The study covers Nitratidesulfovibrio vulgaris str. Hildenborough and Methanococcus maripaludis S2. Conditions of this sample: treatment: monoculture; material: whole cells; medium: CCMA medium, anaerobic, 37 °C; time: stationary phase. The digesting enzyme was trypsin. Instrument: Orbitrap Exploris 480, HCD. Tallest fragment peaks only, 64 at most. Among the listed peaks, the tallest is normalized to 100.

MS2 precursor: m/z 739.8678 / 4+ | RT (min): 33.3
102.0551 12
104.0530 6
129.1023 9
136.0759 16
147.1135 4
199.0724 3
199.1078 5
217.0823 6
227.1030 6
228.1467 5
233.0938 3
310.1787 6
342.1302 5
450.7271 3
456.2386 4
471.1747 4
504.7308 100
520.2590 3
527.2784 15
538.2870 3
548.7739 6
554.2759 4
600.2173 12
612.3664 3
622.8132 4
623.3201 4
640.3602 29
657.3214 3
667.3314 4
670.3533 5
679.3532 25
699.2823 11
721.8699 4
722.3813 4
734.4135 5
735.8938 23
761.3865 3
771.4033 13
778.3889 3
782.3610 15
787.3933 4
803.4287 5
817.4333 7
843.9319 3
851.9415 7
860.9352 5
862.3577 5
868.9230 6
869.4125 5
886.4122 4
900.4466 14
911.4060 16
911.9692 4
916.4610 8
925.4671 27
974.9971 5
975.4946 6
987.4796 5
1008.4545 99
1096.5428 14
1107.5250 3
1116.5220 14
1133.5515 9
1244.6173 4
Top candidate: RAPMAIMESEKIIYSEVPEDEEVYK
Posterior probability: 99%
Elemental formula: C130H206N30O44S2
Theoretical neutral mass: 2955.4246 Da
Precursor error: +5.9 ppm
Share of listed intensity explained: 85%
Bond coverage: 20 of 24
Protein match: Heat shock protein Hsp20 (hsp20, Q6LZE5)
Measured neutral mass: 2955.442 Da
Annotation: 102.0551 Imm-E, 104.0530 Imm-M, 129.1023 y1-H2O, 136.0759 Imm-Y, 147.1135 y1, 199.0724 internal ES-H2O, 199.1078 internal PE-CO, 217.0823 internal ES, 227.1030 internal PE, 228.1467 b2, 310.1787 y2, 342.1302 internal PED, 450.7271 b8 2+, 456.2386 b4, 471.1747 internal PEDE, 504.7308 y8 2+, 527.2784 b5, 538.2870 y4, 600.2173 internal PEDEE, 612.3664 a6, 622.8132 b11 2+, 623.3201 b11 2+ isotope, 640.3602 b6, 667.3314 y5, 670.3533 b12-H2O 2+, 679.3532 b12 2+, 699.2823 internal PEDEEV, 735.8938 b13 2+, 771.4033 b7, 782.3610 y6, 817.4333 b14 2+, 851.9415 b15-H2O 2+, 900.4466 b8, 911.4060 y7, 911.9692 y15-H2O 2+, 916.4610 b16-H2O 2+, 925.4671 b16 2+, 974.9971 b17 2+, 975.4946 b17 2+ isotope, 987.4796 b9, 1008.4545 y8, 1107.5250 y9, 1116.5220 b10, 1244.6173 b11